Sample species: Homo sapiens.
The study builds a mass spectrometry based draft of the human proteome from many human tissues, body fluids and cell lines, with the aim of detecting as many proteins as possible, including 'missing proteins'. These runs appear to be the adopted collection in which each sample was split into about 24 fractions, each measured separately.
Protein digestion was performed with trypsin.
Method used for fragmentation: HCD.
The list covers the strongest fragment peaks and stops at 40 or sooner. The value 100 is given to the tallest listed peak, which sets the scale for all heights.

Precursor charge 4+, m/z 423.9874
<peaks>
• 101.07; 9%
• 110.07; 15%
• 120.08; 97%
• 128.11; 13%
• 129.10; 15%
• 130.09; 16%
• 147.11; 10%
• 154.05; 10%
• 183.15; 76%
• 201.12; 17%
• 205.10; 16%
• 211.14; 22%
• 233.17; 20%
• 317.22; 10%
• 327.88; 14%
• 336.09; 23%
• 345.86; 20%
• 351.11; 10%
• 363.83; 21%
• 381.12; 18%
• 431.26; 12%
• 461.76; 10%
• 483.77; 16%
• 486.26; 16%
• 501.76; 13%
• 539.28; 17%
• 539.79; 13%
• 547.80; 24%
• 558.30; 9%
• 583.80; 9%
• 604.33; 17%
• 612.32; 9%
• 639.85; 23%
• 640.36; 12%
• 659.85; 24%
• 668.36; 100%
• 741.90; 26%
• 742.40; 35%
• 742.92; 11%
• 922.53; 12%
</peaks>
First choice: PLFGALQNRQHNGLK
Posterior probability: 99%
Formula: C75H121N25O20
Mass error: -0.9 ppm
Explained intensity: 69%
Precursor neutral mass: 1691.920 Da
Peak annotations: imm(Q) = 101.07; imm(H) = 110.07; imm(F) = 120.08; y1-H2O = 129.10; y1-NH3 = 130.09; y1 = 147.11; a2 = 183.15; int FG = 205.10; b2 = 211.14; y3 = 317.22; y4 = 431.26; y8++ = 483.77; b5 = 486.26; y9-NH3++ = 539.28; y9++ = 547.80; y10++ = 604.33; y11++ = 639.85; y12-NH3++ = 659.85; y12++ = 668.36; y13++ = 741.90; y13++ iso1 = 742.40